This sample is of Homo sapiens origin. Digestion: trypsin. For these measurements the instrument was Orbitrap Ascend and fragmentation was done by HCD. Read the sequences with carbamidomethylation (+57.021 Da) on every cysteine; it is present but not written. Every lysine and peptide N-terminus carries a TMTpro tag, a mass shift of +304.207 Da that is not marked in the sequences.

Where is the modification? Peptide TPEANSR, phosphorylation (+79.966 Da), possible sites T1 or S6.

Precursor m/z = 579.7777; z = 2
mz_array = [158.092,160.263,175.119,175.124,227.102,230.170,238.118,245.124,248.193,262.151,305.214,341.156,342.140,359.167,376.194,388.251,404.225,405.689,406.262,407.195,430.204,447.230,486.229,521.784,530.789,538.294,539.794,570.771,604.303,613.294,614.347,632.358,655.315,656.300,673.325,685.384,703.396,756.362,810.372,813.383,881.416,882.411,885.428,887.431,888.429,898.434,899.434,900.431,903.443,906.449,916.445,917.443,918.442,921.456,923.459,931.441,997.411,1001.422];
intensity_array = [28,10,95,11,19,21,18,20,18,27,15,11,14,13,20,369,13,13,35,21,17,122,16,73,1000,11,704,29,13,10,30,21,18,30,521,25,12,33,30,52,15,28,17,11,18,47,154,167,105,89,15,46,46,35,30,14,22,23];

Agreement with y2 at 262.151, y4 at 447.230 and y6 at 673.325 is found for T1 but not for S6. It sits on T1: T[+79.9663]PEANSR.

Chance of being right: 99%
Peak labels: 158.092 -> y1-17; 175.119 -> y1; 227.102 -> int PE; 245.124 -> y2-17; 262.151 -> y2; 305.214 -> intact tag; 359.167 -> y3-17; 376.194 -> y3; 430.204 -> y4-17; 447.230 -> y4; 486.229 -> b1; 530.789 -> p-98^2; 570.771 -> p-18^2; 614.347 -> b3-98; 655.315 -> y6-18; 656.300 -> y6-17; 673.325 -> y6; 685.384 -> b4-98